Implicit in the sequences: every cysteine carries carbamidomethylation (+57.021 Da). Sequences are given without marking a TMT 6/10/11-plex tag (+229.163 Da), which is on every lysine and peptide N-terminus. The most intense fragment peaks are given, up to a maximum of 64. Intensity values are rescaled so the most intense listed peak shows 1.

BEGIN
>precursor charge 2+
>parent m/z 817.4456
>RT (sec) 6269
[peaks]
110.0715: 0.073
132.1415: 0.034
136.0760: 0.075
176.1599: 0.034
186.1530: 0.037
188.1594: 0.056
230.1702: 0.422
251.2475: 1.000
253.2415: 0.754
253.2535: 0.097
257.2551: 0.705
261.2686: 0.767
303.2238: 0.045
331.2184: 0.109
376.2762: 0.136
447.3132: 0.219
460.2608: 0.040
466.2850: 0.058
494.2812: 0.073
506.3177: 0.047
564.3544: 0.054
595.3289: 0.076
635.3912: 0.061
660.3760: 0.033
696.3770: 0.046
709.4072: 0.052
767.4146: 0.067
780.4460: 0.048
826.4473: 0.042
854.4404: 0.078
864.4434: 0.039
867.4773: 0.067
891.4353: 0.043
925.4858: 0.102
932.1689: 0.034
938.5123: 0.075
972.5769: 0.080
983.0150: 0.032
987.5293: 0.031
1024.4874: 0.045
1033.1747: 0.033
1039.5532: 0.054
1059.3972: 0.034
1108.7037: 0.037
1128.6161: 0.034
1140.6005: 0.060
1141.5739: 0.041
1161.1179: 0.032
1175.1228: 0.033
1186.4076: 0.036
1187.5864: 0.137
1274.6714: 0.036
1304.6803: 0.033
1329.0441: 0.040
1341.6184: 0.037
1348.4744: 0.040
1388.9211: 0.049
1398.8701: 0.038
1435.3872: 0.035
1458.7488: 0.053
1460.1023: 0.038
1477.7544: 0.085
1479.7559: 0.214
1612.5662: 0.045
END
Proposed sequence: TYTTASAFDAK (confident)
Modifications: only the fixed ones; Error: +0.1 ppm; Intensity explained: 29%; Cleavages seen: 9 of 10; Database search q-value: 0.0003; Taxon: Mytilus galloprovincialis; Neutral mass: 1632.877 Da; Order not fixed by the main ion series: F8-D9
Matched peaks:
136.0760 → imm. Y
230.1702 → tag ion
303.2238 → a1
331.2184 → b1
376.2762 → y1
447.3132 → y2
466.2850 → a2
494.2812 → b2
595.3289 → b3
696.3770 → b4
709.4072 → y4
767.4146 → b5
780.4460 → y5
826.4473 → a6
854.4404 → b6
867.4773 → y6
925.4858 → b7
938.5123 → y7
1039.5532 → y8
1140.6005 → y9
1187.5864 → b9

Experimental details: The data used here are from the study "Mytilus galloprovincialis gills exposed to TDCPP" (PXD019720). Sample source (organism): Mytilus galloprovincialis. The sample: run type: fraction series; material: gills; mixed conditions: control, solvent control (acetone) and TDCPP 10 µg/L at 7 and 28 days; extract: high pH reversed-phase peptide fraction; fraction: fraction 4. Peptides were produced with trypsin as the protease. The measurements were made on LTQ Orbitrap Elite.